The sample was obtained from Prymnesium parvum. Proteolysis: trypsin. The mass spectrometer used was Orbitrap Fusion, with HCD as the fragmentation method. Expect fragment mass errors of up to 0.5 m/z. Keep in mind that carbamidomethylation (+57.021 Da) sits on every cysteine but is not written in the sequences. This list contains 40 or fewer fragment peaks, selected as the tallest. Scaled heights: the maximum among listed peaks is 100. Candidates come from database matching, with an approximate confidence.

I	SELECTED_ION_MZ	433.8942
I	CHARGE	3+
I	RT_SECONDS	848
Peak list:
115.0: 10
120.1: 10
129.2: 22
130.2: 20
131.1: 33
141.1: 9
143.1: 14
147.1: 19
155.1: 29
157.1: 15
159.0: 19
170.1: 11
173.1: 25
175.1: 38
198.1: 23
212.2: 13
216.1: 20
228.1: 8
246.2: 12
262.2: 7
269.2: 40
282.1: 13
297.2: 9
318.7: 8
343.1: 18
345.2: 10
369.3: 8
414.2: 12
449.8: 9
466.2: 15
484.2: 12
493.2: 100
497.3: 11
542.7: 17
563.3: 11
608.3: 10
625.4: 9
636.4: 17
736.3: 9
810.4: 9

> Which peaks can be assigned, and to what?
175.1 is y1, 246.2 is y2, 343.1 is y3, 414.2 is y8^2, 449.8 is y9^2, 493.2 is y10^2, 542.7 is y11^2, 115.0 is b2, 216.1 is b3, 563.3 is b13^2, 157.1 is y1-H2O, 228.1 is y2-H2O, 636.4 is y6-NH3, 198.1 is b3-H2O, 297.2 is b4-H2O

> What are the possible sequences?
GGTVSASSPGRPAR
Estimated confidence: secure, 99%

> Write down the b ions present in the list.
b2, b3 and b13.